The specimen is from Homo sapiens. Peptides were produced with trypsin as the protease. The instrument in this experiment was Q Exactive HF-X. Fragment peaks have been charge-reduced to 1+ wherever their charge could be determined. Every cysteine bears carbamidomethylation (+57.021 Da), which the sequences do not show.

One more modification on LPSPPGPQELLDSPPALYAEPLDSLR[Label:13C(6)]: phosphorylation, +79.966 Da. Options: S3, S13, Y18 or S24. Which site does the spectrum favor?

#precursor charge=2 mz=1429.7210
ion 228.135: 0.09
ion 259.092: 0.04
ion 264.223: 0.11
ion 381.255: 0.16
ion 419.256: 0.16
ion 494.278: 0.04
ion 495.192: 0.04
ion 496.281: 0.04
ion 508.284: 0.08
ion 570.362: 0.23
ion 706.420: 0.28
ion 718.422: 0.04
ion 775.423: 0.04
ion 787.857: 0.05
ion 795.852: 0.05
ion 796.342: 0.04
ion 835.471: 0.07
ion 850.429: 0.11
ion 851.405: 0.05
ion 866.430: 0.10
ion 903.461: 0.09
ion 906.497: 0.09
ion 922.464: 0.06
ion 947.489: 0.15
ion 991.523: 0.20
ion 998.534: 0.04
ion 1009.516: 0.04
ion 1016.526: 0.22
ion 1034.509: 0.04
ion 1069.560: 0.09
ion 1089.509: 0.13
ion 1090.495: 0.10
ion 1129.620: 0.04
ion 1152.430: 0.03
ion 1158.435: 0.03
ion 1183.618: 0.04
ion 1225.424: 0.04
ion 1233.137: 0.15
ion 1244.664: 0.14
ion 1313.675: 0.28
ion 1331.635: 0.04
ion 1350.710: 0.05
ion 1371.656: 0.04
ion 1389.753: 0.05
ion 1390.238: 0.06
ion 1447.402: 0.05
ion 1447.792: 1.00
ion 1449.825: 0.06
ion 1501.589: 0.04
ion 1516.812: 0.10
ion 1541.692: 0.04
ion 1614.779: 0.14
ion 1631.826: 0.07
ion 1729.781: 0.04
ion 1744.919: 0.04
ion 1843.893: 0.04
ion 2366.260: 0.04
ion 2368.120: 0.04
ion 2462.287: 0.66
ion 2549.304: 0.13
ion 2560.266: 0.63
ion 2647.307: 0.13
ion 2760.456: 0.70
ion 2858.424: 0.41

The site is S13, that is, LPSPPGPQELLDS[Phospho]PPALYAEPLDSLR[Label:13C(6)]. On the basis of y9 at 1069.560, y12 at 1350.710 and y13 at 1447.792, the site that fits is S13, not Y18. With the modification on S13 there is a fit to b10 at 1016.526, b12 at 1244.664 and y14 at 1614.779; with it on S3 there is not. S13 accounts for y3 at 381.255, y6 at 706.420 and y13 at 1447.792, which S24 cannot do.

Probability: 99%
Annotation: y3 (381.255); y4 (496.281); y6 (706.420); y7 (835.471); b9 (903.461); y8 (906.497); b10-H2O (998.534); b10 (1016.526); y18-NH3(2+) (1034.509); y9 (1069.560); b11 (1129.620); y22-H3PO4(2+) (1183.618); b12 (1244.664); b13-H3PO4 (1313.675); y12 (1350.710); y13 (1447.792); y14-H3PO4 (1516.812); y14 (1614.779); y15-H3PO4 (1631.826); y15 (1729.781); y16-H3PO4 (1744.919); y22-H3PO4 (2366.260); prec (2858.424)